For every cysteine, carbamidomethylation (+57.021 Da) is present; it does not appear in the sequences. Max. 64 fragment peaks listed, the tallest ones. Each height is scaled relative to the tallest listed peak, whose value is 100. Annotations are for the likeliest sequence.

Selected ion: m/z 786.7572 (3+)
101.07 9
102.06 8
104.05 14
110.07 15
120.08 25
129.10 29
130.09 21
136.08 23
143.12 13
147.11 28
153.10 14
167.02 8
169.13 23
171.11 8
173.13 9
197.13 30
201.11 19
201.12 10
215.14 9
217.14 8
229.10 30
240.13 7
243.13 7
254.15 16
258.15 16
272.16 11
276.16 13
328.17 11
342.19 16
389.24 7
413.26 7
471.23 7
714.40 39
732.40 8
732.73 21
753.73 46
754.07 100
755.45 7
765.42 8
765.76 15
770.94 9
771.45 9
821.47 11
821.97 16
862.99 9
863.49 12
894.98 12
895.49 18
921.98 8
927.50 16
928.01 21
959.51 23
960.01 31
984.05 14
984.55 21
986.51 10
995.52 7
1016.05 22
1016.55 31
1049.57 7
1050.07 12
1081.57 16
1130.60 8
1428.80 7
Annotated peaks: imm Q 101.07 | imm E 102.06 | imm M 104.05 | y1-H2O 129.10 | y1-NH3 130.09 | y1 147.11 | a2 169.13 | b2 197.13 | y2-H2O 258.15 | y2 276.16 | b3 328.17 | int PML 342.19 | y3 389.24 | int PMLE 471.23 | y13++ 714.40 | y20+++ 753.73 | y20+++ isotope 754.07 | prec-CH4SO+++ 765.42 | prec-CH4SO+++ isotope 765.76 | y14++ 770.94 | y14++ isotope 771.45 | y15++ 821.47 | y15++ isotope 821.97 | y16-CH4SO++ 862.99 | y16-CH4SO++ isotope 863.49 | y16++ 894.98 | y16++ isotope 895.49 | y17-CH4SO++ 927.50 | y17-CH4SO++ isotope 928.01 | y17++ 959.51 | y17++ isotope 960.01 | y18-CH4SO++ 984.05 | y18-CH4SO++ isotope 984.55 | y9-H2O 986.51 | y18++ 1016.05 | y18++ isotope 1016.55 | y19-CH4SO++ 1049.57 | y19-CH4SO++ isotope 1050.07 | y19++ 1081.57
Leading candidate: VPMLEM[Oxidation]TLPGLRTSGIEQLEK
Certainty: very strong
Mods: oxidation on M6
Error: +6.9 ppm
Share of listed intensity explained: 71%
Protein match: Sulfotransferase 1B1 (SULT1B1, O43704)
Position in protein: 79-99
Residues whose order the peaks leave open: P9-Q18

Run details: The biological material was derived from Homo sapiens. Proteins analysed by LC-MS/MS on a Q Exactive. Experimental condition: method: Q Exactive, LC-MS/MS. Proteolysis was carried out with trypsin. Which fragmentation method? HCD.